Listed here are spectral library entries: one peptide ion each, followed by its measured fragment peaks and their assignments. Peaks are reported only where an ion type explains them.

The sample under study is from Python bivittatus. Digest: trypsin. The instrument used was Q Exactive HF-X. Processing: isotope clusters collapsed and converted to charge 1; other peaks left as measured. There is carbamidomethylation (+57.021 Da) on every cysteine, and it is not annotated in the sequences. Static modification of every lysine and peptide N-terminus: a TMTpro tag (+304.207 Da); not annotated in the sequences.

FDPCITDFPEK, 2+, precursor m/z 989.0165
120.081 5 immonium F
258.091 4 int. PC
305.214 26 cleaved tag
424.288 7 a1
451.320 53 y1
452.283 19 b1
567.310 100 b2
580.364 4 y2
587.249 6 int. PCITD
677.415 65 y3
824.396 10 b4
824.484 41 y4
909.483 5 a5
937.478 10 b5
939.509 13 y5
1040.559 19 y6
1153.551 28 b7
1153.641 4 y7
1272.624 4 a8
1300.621 14 b8
1392.716 4 y9-H2O
1410.725 33 y9
Confidence: confident